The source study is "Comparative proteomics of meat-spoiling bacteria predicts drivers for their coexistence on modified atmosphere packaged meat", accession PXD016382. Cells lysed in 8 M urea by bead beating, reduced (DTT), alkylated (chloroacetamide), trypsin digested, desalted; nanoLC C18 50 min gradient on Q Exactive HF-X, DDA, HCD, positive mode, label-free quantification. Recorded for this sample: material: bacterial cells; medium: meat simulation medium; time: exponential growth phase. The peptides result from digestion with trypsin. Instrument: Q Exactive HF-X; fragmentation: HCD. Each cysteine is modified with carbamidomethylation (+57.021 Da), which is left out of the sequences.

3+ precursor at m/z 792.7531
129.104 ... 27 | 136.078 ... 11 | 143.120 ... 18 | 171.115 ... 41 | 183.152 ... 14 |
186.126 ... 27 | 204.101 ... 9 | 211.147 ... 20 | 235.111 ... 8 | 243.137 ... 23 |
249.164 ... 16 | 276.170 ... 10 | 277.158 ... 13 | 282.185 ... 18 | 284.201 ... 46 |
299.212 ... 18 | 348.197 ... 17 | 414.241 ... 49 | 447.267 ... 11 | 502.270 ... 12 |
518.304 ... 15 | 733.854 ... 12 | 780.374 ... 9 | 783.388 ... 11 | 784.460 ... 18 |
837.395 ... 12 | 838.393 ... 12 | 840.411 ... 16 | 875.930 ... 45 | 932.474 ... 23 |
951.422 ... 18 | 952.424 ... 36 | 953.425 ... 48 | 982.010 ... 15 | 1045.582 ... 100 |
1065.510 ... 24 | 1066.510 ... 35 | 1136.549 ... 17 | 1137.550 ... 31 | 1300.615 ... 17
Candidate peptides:
  GRVEGMEAHGNSQIVNAIVPLAN - fairly confident, 90%
Modified residues: none | Share of listed intensity explained: 20% | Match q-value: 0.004 | Precursor neutral mass: 2375.237 Da | Order not shown by the fragments: G1-I14, P20-L21, A22-N23
Fragment annotation: y2 at 204.101 | y4 at 414.241 | b14^2 at 733.854 | b15^2 at 783.388 | b16^2 at 840.411 | b17^2 at 875.930 | b18^2 at 932.474 | b19^2 at 982.010